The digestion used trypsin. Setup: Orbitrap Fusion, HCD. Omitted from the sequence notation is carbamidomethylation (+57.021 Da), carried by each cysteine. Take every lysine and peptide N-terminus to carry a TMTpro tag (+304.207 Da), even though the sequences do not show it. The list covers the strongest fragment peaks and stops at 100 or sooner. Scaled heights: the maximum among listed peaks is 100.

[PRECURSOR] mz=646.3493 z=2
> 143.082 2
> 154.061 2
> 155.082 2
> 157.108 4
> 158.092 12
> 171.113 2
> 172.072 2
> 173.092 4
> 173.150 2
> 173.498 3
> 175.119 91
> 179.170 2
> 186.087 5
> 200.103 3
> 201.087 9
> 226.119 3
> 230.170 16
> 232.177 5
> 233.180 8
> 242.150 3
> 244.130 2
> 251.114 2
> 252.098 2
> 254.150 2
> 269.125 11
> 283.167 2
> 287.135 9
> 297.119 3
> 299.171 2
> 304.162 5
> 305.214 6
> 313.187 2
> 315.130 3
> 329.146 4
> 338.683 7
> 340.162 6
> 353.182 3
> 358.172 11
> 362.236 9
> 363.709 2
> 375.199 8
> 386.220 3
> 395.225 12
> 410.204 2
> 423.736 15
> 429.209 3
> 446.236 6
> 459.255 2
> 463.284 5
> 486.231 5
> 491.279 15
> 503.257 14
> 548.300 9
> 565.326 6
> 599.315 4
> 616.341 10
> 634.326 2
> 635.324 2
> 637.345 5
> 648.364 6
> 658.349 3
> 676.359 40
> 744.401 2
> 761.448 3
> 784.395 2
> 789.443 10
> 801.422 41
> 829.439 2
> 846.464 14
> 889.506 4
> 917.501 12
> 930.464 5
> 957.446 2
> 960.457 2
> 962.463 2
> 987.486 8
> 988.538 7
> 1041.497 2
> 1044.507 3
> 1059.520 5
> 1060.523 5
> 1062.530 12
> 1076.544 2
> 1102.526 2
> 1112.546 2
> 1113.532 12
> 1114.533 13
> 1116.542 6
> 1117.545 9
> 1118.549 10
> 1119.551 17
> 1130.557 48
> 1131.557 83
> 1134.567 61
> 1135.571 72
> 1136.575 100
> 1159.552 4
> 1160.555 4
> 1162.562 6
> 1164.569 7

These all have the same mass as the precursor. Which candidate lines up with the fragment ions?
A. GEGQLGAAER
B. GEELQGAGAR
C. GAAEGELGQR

A, GEGQLGAAER. Tally of matched b and y ions: 17 for A, 5 for B and 3 for C.

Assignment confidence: confident, 99%
Assignments: 157.108 = y1-H2O; 158.092 = y1-NH3; 175.119 = y1; 200.103 = int(GAA); 242.150 = int(LGA); 287.135 = y2-NH3; 297.119 = int(EGQ-H2O); 299.171 = int(GQL); 304.162 = y2; 305.214 = cleaved tag; 313.187 = int(LGAA); 315.130 = int(EGQ); 329.146 = int(GAAE); 358.172 = y3-NH3; 362.236 = b1; 375.199 = y3; 429.209 = y4-NH3; 446.236 = y4; 463.284 = a2; 486.231 = y5-NH3; 491.279 = b2; 503.257 = y5; 548.300 = b3; 599.315 = y6-NH3; 616.341 = y6; 637.345 = precursor-H2O(2+); 648.364 = a4; 658.349 = b4-H2O; 676.359 = b4; 744.401 = y7; 761.448 = a5; 784.395 = y8-NH3; 789.443 = b5; 801.422 = y8; 829.439 = b6-NH3; 846.464 = b6; 889.506 = a7; 917.501 = b7; 930.464 = y9; 988.538 = b8